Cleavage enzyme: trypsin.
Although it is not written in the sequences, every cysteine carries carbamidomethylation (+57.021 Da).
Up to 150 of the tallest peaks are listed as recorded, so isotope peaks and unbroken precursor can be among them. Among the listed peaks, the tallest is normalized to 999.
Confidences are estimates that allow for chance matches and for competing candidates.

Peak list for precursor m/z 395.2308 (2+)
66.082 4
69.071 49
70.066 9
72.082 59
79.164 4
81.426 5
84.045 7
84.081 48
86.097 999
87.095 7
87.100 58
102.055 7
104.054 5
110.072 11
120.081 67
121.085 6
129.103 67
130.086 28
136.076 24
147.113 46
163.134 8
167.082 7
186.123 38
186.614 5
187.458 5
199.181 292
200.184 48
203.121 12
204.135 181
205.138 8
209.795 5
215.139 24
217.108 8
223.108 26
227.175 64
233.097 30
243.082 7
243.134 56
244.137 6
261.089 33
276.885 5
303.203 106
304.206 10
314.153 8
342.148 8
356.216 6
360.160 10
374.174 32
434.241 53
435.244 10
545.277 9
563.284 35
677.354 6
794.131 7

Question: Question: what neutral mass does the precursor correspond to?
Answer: Taking the proton mass 1.00728 off the m/z and then multiplying by 2 gives 788.447 Da.

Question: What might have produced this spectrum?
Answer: ILEMGVK
Match confidence: 95%
Other candidates: nothing close

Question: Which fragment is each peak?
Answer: 86.097 -> Imm-L/I, 199.181 -> a2, 303.203 -> y3, 129.103 -> y1-H2O, 227.175 -> b2, 72.082 -> Imm-V, 87.100 -> Imm-L/I M+1, 243.134 -> internal-LE, 434.241 -> y4, 200.184 -> a2 M+1, 84.081 -> Imm-K-NH3, 147.113 -> y1, 563.284 -> y5, 261.089 -> internal-EM, 374.174 -> internal-LEM, 233.097 -> internal-EM-CO, 130.086 -> y1-NH3, 215.139 -> internal-LE-CO, 304.206 -> y3 M+1, 435.244 -> y4 M+1, 545.277 -> y5-H2O, 243.082 -> internal-EM-H2O, 84.045 -> Imm-E-H2O, 102.055 -> Imm-E, 356.216 -> b3, 244.137 -> internal-LE M+1, 104.054 -> Imm-M

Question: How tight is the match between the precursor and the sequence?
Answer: The calculated m/z comes out at 395.2306, for an error of +0.6 ppm.

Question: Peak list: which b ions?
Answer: b2 and b3.

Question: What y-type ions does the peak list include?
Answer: y1, y3, y4 and y5.

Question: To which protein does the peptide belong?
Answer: DNA topoisomerase (A0A3G1LXG7, Helicobacter pylori), residues 281 to 287 (shared; other genes: 24).